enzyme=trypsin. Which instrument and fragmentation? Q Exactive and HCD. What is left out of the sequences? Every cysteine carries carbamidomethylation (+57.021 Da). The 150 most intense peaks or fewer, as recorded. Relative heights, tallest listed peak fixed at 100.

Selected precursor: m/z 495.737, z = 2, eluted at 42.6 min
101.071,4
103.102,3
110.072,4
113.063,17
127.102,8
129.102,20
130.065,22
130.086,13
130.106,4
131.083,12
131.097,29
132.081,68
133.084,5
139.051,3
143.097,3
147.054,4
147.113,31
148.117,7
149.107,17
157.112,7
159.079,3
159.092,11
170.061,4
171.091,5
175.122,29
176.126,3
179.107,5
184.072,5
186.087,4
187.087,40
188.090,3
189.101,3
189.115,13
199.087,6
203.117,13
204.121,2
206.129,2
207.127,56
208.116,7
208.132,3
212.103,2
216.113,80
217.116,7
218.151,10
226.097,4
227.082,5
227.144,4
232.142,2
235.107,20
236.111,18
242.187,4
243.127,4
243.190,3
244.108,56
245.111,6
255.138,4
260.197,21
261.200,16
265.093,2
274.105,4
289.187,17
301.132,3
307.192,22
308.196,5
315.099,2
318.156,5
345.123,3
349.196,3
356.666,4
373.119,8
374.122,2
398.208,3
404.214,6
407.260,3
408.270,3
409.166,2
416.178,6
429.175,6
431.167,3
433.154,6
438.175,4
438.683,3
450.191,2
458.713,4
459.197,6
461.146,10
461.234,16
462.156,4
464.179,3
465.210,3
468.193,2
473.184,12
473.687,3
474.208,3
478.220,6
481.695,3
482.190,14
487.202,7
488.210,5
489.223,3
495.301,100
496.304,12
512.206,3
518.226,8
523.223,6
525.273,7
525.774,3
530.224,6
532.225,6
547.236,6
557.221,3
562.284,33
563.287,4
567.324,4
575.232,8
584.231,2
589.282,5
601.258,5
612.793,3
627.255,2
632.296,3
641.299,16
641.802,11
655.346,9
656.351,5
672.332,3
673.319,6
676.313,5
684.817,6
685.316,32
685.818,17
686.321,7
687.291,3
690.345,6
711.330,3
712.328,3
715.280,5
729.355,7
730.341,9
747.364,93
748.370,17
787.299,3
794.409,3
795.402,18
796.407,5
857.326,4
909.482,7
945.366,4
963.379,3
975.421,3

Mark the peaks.
147.113 y1+
218.151 y2+
289.187 y3+
404.214 y4+
461.234 y5+
562.284 y6+
690.345 y7+
747.364 y8+
244.108 b2+
301.132 b3+
129.102 y1-H2O+
130.086 y1-NH3+
672.332 y7-H2O+
673.319 y7-NH3+
729.355 y8-H2O+
730.341 y8-NH3+
458.713 y9-NH3++
226.097 b2-H2O+
216.113 a2+
274.105 int TGD
101.071 Imm-Q
159.092 Imm-W
130.106 y1-H2O+ isotope
148.117 y1+ isotope
217.116 a2+ isotope
245.111 b2+ isotope
563.287 y6+ isotope
748.370 y8+ isotope

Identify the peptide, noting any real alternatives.
GWGQTGDAAK
Confidence: high

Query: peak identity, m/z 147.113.
m/z 147.113 is due to y1+, that is, the last residue (K), charge 1+.

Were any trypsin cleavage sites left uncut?
Missed cleavages: none.

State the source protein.
Chlorophyll a-b binding protein, chloroplastic (PHYPA_025495, A0A2K1IW94), residues 206 to 215; number of other genes with the same peptide: 1.

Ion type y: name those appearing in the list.
y1, y2, y3, y4, y5, y6, y7 and y8.